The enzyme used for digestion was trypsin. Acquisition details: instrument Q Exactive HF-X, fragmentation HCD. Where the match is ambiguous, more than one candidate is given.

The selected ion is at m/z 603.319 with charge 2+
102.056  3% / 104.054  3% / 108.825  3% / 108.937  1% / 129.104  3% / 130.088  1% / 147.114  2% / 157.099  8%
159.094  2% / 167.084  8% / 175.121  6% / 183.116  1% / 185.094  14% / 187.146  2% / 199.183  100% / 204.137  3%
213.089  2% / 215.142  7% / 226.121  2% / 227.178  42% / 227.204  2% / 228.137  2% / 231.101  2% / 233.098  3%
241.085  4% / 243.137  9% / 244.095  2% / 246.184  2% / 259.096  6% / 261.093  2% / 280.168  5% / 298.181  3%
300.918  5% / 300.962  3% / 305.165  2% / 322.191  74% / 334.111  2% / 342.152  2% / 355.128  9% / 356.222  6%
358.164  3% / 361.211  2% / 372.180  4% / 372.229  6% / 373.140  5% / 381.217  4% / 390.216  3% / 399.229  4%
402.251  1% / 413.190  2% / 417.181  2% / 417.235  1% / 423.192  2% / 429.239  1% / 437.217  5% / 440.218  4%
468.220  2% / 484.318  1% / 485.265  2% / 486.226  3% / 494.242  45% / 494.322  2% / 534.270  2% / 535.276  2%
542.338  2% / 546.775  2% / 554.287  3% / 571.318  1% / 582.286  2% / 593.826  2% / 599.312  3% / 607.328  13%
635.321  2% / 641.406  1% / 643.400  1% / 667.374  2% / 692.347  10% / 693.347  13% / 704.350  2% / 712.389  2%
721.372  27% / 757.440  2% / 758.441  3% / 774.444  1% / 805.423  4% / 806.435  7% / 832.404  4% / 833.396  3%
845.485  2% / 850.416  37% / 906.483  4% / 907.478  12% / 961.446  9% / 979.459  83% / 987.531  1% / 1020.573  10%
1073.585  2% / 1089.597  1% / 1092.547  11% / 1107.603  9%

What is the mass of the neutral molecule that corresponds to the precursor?
Mass (neutral) 1204.623 Da, computed as (m/z − 1.00728) × 2.

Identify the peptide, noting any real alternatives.
LLEENIGDFR 99%

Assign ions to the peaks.
y1 = 175.121, y2 = 322.191, y3 = 437.217, y4 = 494.242, y5 = 607.328, y6 = 721.372, y7 = 850.416, y8 = 979.459, y9 = 1092.547, y9(2+) = 546.775, b2 = 227.178, b3 = 356.222, b4 = 485.265, b5 = 599.312, y2-NH3 = 305.165, y6-NH3 = 704.350, y7-H2O = 832.404, y7-NH3 = 833.396, y8-H2O = 961.446, b5-NH3 = 582.286, a2 = 199.183, a5 = 571.318, internal LE-CO = 215.142, internal NI = 228.137, internal EE-CO = 231.101, internal EE-H2O = 241.085, internal LE = 243.137, internal EN = 244.095, internal EE = 259.096, internal EEN-H2O = 355.128, internal LEE = 372.180, internal EEN = 373.140, internal LEEN = 486.226, immonium E = 102.056

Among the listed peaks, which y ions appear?
y1, y2, y3, y4, y5, y6, y7, y8 and y9.

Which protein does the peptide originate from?
Proline--tRNA ligase (proS, A0AB35G0Z0, Leuconostoc gelidum), residues 378 to 387 (not unique: other genes encoding it, 1).

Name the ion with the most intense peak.
That's a2 at m/z 199.183, in other words the first 2 residues (LL), charge 1+, minus CO.

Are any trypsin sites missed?
None.